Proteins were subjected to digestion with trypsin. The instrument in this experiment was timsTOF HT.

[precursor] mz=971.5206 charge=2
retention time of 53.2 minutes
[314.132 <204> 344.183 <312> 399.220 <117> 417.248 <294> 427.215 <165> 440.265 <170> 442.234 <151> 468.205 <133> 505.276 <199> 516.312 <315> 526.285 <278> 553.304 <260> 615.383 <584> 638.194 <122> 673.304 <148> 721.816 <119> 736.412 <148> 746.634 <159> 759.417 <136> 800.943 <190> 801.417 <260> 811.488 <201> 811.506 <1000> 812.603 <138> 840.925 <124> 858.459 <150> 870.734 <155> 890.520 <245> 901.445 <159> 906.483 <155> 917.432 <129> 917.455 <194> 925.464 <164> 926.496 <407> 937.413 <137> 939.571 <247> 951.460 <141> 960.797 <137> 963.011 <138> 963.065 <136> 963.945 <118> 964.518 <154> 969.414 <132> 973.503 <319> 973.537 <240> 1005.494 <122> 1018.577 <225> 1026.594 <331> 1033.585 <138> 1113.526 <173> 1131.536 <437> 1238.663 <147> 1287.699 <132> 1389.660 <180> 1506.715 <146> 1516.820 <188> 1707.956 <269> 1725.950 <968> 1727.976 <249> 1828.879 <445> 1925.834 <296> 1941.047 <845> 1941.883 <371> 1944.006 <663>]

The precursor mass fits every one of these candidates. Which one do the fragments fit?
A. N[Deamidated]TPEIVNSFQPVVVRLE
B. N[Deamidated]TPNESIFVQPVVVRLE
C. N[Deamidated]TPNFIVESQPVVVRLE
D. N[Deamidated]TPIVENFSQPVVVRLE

N[Deamidated]TPIVENFSQPVVVRLE, choice D. Matched fragment ions of the b and y series: 9 for A, 8 for B, 9 for C and 12 for D.

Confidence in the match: 95%
Interpreted peaks: 811.506: y7; 1725.950: y15; 615.383: y5; 1131.536: b10; 1026.594: y9; 516.312: y4; 417.248: y3; 526.285: b5; 1707.956: y15-H2O; 939.571: y8; 314.132: b3; 1113.526: b10-H2O; 427.215: b4; 963.011: precursor-NH3++; 1287.699: y11; 399.220: a4